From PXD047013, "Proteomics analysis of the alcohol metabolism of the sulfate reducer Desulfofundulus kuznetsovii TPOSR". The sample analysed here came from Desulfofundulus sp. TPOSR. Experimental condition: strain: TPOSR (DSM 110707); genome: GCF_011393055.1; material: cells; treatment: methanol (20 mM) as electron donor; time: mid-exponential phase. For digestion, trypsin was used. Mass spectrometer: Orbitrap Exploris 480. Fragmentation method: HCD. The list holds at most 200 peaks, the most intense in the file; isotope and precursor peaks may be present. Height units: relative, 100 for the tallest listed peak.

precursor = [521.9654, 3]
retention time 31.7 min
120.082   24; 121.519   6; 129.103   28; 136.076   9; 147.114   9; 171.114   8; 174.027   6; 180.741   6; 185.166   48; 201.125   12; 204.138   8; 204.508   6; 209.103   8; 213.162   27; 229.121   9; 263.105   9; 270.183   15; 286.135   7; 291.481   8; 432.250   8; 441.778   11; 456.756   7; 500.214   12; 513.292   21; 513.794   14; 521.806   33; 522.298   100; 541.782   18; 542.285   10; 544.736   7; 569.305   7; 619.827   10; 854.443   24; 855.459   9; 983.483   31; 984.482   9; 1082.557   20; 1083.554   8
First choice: VLIGVVEGDIHDIGK
ID confidence: likely, 65%
Alternatives: VIIGVVEGDIHDIGK, long shot, 35%
Precursor neutral mass: 1562.874 Da
Fragment annotation (first sequence): 185.166: a2 | 983.483: y9 | 129.103: y1-H2O | 213.162: b2 | 854.443: y8 | 1082.557: y10 | 541.782: y10++ | 270.183: internal-IGV | 201.125: internal-VE-CO | 542.285: y10++ iso1 | 619.827: y12++ | 147.114: y1 | 229.121: internal-VE | 984.482: y9 iso1 | 1083.554: y10 iso1 | 171.114: internal-IG | 204.138: y2 | 432.250: y4 | 569.305: y5